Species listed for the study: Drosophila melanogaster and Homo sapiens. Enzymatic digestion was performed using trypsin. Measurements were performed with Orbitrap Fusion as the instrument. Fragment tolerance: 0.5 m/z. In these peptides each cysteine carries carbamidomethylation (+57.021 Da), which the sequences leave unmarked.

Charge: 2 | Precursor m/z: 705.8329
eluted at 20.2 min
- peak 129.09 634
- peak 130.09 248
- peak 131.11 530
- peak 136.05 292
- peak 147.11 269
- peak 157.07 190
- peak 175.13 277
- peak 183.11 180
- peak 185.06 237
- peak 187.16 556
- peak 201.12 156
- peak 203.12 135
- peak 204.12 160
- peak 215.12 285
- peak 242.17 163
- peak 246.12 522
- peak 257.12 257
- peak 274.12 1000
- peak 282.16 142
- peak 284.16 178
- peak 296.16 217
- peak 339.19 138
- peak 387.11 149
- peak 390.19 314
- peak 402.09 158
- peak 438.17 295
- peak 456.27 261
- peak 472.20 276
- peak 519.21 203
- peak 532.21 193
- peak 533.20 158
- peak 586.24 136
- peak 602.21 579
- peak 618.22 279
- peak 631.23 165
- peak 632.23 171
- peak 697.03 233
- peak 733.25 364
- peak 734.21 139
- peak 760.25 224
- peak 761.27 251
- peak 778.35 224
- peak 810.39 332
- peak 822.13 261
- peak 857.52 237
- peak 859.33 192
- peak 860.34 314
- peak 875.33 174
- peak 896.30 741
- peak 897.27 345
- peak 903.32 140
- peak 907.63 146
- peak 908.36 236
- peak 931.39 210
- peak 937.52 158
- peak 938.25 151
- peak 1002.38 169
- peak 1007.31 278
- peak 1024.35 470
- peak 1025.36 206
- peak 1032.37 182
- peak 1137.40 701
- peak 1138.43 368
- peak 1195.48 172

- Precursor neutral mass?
  Result 1409.651 Da; calc: (m/z − 1.00728) × 2.

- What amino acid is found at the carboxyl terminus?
  Lysine, K.

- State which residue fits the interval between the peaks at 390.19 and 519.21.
  That is a gap of 129.02, so it matches glutamate (E) (residue mass 129.04).

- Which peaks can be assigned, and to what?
  147.11,y1
390.19,y4
519.21,y5
618.22,y6
733.25,y7
896.30,y8
1024.35,y9
1137.40,y10
274.12,b2
387.11,b3
129.09,y1-H2O
1007.31,y9-NH3
875.33,b7-NH3
246.12,a2
697.03,precursor-H2O^2
136.05,imm Y
734.21,y7 isotope
897.27,y8 isotope
1025.36,y9 isotope
1138.43,y10 isotope

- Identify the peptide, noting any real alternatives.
  LCLQYDVEGGEK 99%

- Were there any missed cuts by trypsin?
  None were missed.

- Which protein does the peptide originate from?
  Coatomer subunit epsilon (epsilonCOP, Q9Y0Y5, Drosophila melanogaster), residues 291 to 302.